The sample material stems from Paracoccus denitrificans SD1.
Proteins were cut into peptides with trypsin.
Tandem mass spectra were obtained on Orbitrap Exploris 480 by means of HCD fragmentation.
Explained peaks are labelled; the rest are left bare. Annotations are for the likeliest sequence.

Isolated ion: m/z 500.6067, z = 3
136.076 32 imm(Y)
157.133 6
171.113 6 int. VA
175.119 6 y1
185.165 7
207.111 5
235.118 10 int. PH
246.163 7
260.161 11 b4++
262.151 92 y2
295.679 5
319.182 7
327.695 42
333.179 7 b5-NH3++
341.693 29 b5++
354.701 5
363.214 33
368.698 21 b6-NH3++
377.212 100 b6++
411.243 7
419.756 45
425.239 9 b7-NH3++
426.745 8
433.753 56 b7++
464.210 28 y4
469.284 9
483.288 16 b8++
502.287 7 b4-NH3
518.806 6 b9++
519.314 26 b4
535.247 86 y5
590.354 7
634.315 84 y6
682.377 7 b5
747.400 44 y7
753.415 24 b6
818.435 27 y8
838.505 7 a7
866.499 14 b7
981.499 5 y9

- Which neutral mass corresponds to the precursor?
  1498.798 Da, where the mass equals 3 times (m/z − 1.00728).

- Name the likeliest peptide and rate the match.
    KRPHYAIVASDSR: 99%

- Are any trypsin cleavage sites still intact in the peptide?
  Yes; the enzyme missed 1, after K1.

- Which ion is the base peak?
  The m/z 377.212 peak is b6++, meaning the first 6 residues (KRPHYA), charge 2+.